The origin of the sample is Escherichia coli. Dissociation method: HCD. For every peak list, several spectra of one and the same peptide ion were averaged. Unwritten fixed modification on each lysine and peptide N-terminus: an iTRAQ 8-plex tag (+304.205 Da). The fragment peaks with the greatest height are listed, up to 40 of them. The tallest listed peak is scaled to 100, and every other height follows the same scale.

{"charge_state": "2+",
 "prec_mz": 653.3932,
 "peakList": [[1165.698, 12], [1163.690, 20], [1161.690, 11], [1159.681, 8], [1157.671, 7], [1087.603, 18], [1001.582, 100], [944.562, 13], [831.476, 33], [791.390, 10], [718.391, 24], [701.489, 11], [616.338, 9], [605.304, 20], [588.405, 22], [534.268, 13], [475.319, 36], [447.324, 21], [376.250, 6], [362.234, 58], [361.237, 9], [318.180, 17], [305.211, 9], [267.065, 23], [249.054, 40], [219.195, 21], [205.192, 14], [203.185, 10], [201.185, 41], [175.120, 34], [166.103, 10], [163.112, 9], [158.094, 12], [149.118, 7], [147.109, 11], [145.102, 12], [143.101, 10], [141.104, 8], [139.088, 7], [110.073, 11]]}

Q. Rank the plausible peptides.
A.
#1 GIILAGGSGTR | 0.99

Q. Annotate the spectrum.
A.
* 158.094 = y1-17
* 175.120 = y1
* 305.211 = tag ion
* 362.234 = b1
* 447.324 = a2
* 475.319 = b2
* 534.268 = y6
* 588.405 = b3
* 605.304 = y7
* 701.489 = b4
* 718.391 = y8
* 831.476 = y9
* 944.562 = y10

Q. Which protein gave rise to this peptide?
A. Glucose-1-phosphate thymidylyltransferase 1 (rfbA, P37744), residues 6 to 16; number of other genes with the same peptide: 1.

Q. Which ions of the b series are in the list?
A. b1, b2, b3 and b4.